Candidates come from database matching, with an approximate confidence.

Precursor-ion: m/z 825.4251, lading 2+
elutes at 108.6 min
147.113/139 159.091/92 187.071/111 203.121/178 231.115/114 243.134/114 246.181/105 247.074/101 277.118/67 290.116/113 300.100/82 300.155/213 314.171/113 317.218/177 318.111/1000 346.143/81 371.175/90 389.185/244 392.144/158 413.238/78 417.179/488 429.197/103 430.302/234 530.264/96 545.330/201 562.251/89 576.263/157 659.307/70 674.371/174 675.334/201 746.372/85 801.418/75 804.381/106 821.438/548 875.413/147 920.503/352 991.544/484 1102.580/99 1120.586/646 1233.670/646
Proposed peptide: ADMVIEAVFEDLAVK
How sure: 99%
Mods: none
Mass error: -1.6 ppm
Explained intensity: 88%
Backbone bonds with an ion: 13 of 14
Protein match: Trifunctional enzyme subunit alpha, mitochondrial (Hadha, Q64428)
Protein positions: 441-455
Taxon: Rattus norvegicus
Fragment assignments: y1 147.113, b2 187.071, int(MV-CO) 203.121, int(MV) 231.115, int(IE) 243.134, y2 246.181, int(DM) 247.074, int(FE) 277.118, a3 290.116, b3-H2O 300.100, int(EAV) 300.155, int(IEA) 314.171, y3 317.218, b3 318.111, int(DMV) 346.143, a4 389.185, int(FED) 392.144, int(VIEA) 413.238, b4 417.179, int(EDLA) 429.197, y4 430.302, b5 530.264, y5 545.330, b6 659.307, y6 674.371, y7 821.438, y8 920.503, y9 991.544, y10-H2O 1102.580, y10 1120.586, y11 1233.670

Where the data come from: This one is from Rattus norvegicus. Proteins were subjected to digestion with trypsin. Instrument used: Q Exactive. Fragmentation used: HCD.